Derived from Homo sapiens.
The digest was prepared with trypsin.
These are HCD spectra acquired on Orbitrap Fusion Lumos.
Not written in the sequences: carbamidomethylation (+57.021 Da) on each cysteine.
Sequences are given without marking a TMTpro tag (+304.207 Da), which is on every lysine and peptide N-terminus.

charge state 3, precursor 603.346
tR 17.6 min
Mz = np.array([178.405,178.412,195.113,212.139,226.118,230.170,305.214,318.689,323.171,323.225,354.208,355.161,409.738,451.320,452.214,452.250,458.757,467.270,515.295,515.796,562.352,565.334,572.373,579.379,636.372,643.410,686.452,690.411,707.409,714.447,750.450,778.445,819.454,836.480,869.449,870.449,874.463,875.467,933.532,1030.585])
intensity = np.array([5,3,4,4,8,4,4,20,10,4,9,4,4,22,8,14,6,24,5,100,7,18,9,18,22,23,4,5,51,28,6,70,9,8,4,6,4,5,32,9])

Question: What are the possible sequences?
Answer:
#1 M[Oxidation]LAAAPPQEQK (very high, 99%)

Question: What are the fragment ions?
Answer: [(515.796, "y6++"), (778.445, "b5"), (707.409, "b4"), (933.532, "y5"), (714.447, "b5-CH4SO"), (467.270, "y5++"), (643.410, "b4-CH4SO"), (451.320, "y1"), (636.372, "b3"), (579.379, "y2"), (565.334, "b2"), (452.250, "b1"), (323.171, "internal PPQ"), (1030.585, "y6"), (572.373, "b3-CH4SO"), (819.454, "y4-NH3"), (226.118, "internal PQ"), (452.214, "internal PPQE"), (836.480, "y4"), (562.352, "y2-NH3"), (750.450, "a5"), (458.757, "y5-NH3++"), (690.411, "y3-H2O"), (195.113, "internal PP"), (305.214, "whole tag"), (355.161, "internal PQE"), (409.738, "y4-H2O++")]

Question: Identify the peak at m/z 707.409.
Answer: The annotation at m/z 707.409 is b4, which stands for the first 4 residues (MLAA), charge 1+.